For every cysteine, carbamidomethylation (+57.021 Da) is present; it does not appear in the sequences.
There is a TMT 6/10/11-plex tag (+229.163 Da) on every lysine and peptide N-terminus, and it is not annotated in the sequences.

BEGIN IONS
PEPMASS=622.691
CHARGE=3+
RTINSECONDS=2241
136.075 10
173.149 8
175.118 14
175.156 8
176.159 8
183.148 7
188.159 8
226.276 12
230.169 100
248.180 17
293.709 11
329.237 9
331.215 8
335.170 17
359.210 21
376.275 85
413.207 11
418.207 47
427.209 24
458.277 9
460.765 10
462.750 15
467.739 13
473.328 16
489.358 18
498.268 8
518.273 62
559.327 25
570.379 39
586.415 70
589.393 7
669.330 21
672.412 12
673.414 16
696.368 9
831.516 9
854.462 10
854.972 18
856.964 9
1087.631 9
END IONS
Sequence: MHGGGPSVTAGVPLK (0.90)
PTMs: only the fixed ones
Calculated monoisotopic mass: 1865.0599 Da
Explained intensity: 50%
Bond coverage: 6 of 14
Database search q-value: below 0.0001
Protein: Monofunctional C1-tetrahydrofolate synthase, mitochondrial (MTHFD1L, Q6UB35)
Position in protein: 749-763
Residues the ladder does not order: M1-H2, P6-S7, V8-V12
Matched peaks: 230.17 is whole tag | 293.71 is y3^2+ | 335.17 is b5^2+ | 376.28 is y1 | 418.21 is b7-H2O^2+ | 427.21 is b7^2+ | 467.74 is b8-H2O^2+ | 489.36 is y2 | 498.27 is b2 | 586.42 is y3 | 669.33 is b5

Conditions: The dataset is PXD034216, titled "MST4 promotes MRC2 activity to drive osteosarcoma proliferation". Taxon: Homo sapiens. Recorded for this sample: strain: SaOS-2; material: osteosarcoma cells; tmt mix: MST4 overexpression and empty vector control, three replicates each. Digestion was done with trypsin. Acquisition: HCD on Orbitrap Fusion.